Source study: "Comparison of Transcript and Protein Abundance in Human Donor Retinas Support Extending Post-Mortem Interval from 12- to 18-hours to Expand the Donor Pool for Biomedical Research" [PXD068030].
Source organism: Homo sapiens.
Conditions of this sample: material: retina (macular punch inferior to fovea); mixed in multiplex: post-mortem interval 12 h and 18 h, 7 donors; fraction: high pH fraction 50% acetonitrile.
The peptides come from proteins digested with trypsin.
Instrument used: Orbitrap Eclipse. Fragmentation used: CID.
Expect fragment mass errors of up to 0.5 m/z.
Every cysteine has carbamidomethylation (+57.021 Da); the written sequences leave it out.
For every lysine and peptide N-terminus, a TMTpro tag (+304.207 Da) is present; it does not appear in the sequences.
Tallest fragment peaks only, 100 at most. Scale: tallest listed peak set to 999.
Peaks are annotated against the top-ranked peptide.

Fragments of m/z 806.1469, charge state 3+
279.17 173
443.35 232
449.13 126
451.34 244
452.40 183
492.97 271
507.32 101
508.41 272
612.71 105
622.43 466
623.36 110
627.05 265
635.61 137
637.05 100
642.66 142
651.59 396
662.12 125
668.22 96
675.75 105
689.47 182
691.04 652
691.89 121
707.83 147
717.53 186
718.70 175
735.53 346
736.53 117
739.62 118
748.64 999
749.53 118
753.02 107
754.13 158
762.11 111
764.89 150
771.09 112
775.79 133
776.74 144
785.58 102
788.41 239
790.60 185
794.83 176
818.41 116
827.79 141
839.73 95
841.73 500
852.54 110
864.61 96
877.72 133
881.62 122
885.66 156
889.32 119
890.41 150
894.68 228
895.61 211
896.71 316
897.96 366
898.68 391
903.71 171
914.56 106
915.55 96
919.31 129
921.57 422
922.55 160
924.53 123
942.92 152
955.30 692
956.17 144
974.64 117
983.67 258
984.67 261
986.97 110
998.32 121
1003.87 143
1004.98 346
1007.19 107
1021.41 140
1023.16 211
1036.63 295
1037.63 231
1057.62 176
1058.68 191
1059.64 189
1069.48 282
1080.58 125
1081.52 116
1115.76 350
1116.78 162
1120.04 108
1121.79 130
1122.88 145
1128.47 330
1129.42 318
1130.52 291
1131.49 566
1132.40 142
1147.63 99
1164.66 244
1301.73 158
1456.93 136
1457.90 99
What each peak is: 451.34 is y1 +K; 508.41 is y2 +G; 622.43 is y3 +N; 735.53 is y4 +L; 921.57 is y5 +W; 1036.63 is y6 +D; 1164.66 is y7 +Q; 1301.73 is y8 +H; 651.59 is y8^2; 864.61 is y12^2; 1007.19 is y15^2 +VSV; 689.47 is b4; 903.71 is b6 +LT; 1115.76 is b8 +VL; 627.05 is b9^2 +H; 691.04 is b10^2 +Q; 748.64 is b11^2 +D; 841.73 is b12^2 +W; 897.96 is b13^2 +L; 955.30 is b14^2 +N; 983.67 is b15^2 +G; 717.53 is y4-H2O; 1147.63 is y7-NH3; 984.67 is b7-H2O; 739.62 is b11-H2O^2; 623.36 is y3+i; 736.53 is y4+i; 922.55 is y5+i; 1037.63 is y6+i; 1116.78 is b8+i
Ranked matches:
  VVSVLTVLHQDWLNGK, secure
Theoretical neutral mass: 2415.4135 Da | Precursor error: +2.2 ppm | Share of listed intensity explained: 43% | Precursor neutral mass: 2415.419 Da | Order not shown by the fragments: V2-V4, L5-T6, V7-L8